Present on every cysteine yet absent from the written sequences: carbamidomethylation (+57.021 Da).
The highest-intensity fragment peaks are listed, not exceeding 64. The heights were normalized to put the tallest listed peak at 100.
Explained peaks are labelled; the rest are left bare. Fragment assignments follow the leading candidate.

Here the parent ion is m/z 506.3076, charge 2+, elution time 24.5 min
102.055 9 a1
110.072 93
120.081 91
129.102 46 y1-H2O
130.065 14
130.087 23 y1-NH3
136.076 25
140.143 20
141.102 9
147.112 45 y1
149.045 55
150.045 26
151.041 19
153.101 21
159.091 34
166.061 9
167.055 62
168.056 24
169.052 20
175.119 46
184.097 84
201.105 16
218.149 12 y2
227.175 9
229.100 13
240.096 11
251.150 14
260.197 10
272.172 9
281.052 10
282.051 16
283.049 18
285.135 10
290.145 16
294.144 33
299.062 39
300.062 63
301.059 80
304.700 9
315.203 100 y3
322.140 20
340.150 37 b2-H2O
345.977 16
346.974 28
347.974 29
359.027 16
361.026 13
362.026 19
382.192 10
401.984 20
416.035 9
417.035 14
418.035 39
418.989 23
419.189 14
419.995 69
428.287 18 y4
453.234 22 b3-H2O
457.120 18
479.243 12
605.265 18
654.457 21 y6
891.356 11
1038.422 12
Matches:
  EK(+100.02)LLLPAK | secure, 99%
Modified residues: succinylation on K2 | Mass error: -0.5 ppm | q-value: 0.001 | Measured neutral mass: 1010.601 Da | Order not shown by the fragments: E1-K2

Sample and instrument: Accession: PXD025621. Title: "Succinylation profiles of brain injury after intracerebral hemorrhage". The sample was prepared from Mus musculus. Sample details: strain: C57BL/6; material: brain tissue; treatment: sham (saline injection); time: 3 days after surgery; extract: succinyllysine-enriched peptides. Proteins were proteolysed with trypsin. Instrument: Q Exactive HF (fragmentation by HCD).